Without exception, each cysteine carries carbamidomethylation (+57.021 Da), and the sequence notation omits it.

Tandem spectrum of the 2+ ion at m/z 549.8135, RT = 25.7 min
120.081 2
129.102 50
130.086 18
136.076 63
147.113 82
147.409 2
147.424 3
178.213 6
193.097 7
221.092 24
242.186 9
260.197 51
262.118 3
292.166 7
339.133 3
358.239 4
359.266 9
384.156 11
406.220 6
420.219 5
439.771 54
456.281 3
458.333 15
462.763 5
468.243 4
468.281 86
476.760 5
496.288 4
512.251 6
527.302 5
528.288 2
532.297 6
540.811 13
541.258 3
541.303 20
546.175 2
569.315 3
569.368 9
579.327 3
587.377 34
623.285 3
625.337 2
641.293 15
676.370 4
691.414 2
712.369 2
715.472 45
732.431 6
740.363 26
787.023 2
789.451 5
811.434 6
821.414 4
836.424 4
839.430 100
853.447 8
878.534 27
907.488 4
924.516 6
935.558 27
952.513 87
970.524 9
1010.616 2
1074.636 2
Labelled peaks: [(129.102, "y_1-H2O"), (130.086, "y_1-NH3"), (136.076, "imm Y"), (147.113, "y_1"), (193.097, "a_2"), (221.092, "b_2"), (242.186, "y_2-H2O"), (260.197, "y_2"), (292.166, "internal YK"), (358.239, "y_6 2+"), (359.266, "y_3"), (384.156, "b_3"), (420.219, "b_7 2+"), (439.771, "y_7 2+"), (456.281, "internal KEVV"), (458.333, "y_4"), (468.243, "b_8-NH3 2+"), (468.281, "y_8 2+"), (476.760, "b_8 2+"), (512.251, "b_4"), (540.811, "prec-H2O 2+"), (541.303, "prec-NH3 2+"), (569.368, "y_5-H2O"), (587.377, "y_5"), (623.285, "b_5-H2O"), (641.293, "b_5"), (712.369, "a_6"), (715.472, "y_6"), (740.363, "b_6"), (811.434, "a_7"), (821.414, "b_7-H2O"), (839.430, "b_7"), (878.534, "y_7"), (924.516, "a_8"), (935.558, "y_8"), (952.513, "b_8")]
Top hit: YGYKEVVLK
Conf.: confident
Could also be: n/a
Modified residues: none
Monoisotopic mass: 1097.6121 Da
Bond coverage: 8 of 8
Stretches of unproven order: none

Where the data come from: Recorded for this sample: run type: standard. Ion dissociation was performed by HCD. No biological sample was used; the peptides were synthesised.